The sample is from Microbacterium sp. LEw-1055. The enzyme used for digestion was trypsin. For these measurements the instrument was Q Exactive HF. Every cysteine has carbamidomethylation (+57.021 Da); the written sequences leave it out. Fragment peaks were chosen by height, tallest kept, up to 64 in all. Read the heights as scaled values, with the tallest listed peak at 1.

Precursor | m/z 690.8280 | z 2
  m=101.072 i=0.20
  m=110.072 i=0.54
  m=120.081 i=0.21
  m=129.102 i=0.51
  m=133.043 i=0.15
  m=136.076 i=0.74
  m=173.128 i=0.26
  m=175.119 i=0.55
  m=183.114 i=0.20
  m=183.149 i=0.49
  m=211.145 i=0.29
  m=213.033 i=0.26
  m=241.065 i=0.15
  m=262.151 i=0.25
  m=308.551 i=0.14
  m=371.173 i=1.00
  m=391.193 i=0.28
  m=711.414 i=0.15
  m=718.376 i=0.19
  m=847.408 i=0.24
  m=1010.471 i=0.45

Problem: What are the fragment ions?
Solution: y1 +R at 175.119, y2 +S at 262.151, y3 +E at 391.193, y6 +LVD at 718.376, y7 +E at 847.408, y8 +Y at 1010.471, b3 +CPL at 371.173, a1 at 133.043, internal-PL-CO at 183.149, internal-PL at 211.145, Y immonium at 136.076

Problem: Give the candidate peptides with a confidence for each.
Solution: CPLYELVDESR
ID confidence: firm
Runners-up: -

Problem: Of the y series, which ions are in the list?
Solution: y1, y2, y3, y6, y7 and y8.

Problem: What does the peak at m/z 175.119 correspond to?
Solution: The ion y1 accounts for m/z 175.119: the last residue (R), charge 1+.